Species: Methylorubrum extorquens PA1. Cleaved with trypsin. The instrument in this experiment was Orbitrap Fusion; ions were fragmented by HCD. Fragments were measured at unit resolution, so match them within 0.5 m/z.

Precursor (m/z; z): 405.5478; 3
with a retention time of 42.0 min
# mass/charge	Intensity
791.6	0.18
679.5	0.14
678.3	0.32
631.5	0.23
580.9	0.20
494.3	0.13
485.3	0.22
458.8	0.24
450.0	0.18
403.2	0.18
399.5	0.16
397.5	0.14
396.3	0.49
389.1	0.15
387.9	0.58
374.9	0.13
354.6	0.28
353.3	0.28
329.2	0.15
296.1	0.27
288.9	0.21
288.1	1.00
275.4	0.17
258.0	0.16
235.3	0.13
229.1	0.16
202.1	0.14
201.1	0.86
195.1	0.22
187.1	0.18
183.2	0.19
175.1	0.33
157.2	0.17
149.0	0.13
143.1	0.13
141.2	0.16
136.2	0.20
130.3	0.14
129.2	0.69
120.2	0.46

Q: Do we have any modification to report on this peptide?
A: No, none to report.

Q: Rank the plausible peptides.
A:
1) GATGHLGAFDLR | 0.99

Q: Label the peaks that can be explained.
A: 120.2: F immonium | 129.2: b2 | 157.2: y1-H2O | 175.1: y1 | 288.1: y2 | 396.3: y7²⁺ | 403.2: y3 | 678.3: y6 | 679.5: y6 isotope | 791.6: y7

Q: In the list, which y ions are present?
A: y1, y2, y3, y6 and y7.